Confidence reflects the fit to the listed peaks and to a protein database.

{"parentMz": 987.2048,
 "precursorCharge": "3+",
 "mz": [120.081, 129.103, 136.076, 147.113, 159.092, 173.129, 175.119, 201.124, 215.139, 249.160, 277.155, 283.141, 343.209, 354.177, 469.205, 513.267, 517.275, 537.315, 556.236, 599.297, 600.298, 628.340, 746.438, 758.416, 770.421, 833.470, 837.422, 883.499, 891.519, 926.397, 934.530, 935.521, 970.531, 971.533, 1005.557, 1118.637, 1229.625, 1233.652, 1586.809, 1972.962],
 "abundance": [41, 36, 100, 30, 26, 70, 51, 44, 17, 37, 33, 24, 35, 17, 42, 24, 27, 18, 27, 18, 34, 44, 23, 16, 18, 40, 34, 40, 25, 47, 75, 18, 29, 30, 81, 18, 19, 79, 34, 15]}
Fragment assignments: y1 +K = 147.113, y7 = 746.438, y8 +S = 833.470, y9 +T = 934.530, y10 +A = 1005.557, y11 +L = 1118.637, y12 +D = 1233.652, y16 = 1586.809, y17++ +S = 837.422, b2 +YI = 277.155, y1-H2O = 129.103, y2-NH3 = 201.124, b9-H2O = 971.533, a2 = 249.160, internal-TI = 215.139, internal-PAN = 283.141, internal-PANA = 354.177, internal-PANAD = 469.205, internal-PSNTI = 513.267, immonium Y = 136.076
What it could be:
#1 YISPSNTIILAISPANADLATSSSLQIAK - 0.90
PTMs: none
Theoretical neutral mass: 2958.5914 Da
Precursor error: +0.4 ppm
Bonds covered: 10 of 28
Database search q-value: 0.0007

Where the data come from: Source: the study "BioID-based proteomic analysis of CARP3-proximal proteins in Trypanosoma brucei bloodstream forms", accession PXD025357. The biological source of the sample is Trypanosoma brucei. The sample: material: cells; time: bloodstream form. Peptides were produced with trypsin as the protease. The spectra were recorded on Q Exactive. Multiply charged fragments may be listed at their singly charged m/z, since the data were charge-deconvoluted.